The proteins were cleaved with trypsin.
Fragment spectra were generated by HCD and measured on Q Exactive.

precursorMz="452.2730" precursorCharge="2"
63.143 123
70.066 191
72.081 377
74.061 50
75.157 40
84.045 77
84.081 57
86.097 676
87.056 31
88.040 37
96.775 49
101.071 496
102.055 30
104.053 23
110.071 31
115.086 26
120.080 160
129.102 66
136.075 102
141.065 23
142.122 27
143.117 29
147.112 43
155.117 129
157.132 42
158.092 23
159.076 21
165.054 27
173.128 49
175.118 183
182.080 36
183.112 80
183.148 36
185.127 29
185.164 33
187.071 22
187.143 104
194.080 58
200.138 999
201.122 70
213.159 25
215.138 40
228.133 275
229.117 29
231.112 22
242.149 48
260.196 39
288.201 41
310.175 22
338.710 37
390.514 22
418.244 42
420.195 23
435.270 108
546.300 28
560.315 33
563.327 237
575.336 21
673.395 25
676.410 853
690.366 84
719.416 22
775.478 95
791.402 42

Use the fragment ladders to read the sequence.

The precursor ion (m/z 452.2730, charge 2+) has a neutral mass of 902.531 Da.

Start at 19.018 (water plus a proton) and follow the y series from the C-terminus:
y1 175.118: +156.100 = R
y2 288.201: +113.083 = L/I
y3 435.270: +147.069 = F
y4 563.327: +128.057 = Q
y5 676.410: +113.083 = L/I
y6 775.478: +99.068 = V
How far from the last y ion to MH+? 128.06 = A with the terminal +57.02

Peptide matched to the spectrum: [+57.0215]-AVIQFLR, computed mass 902.534 Da. Telling L from I takes more than these masses.

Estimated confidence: probable
Fragment assignments: V immonium 72.081, Q-NH3 immonium 84.045, L/I immonium 86.097, a1 101.071, F immonium 120.080, y1-NH3 158.092, y1 175.118, internal-VI-CO 185.164, a2 200.138, internal-VI 213.159, b2 228.133, internal-IQ 242.149, y2 288.201, y5++ 338.710, y3-NH3 418.244, y3 435.270, y4-NH3 546.300, y4 563.327, y5 676.410, y6 775.478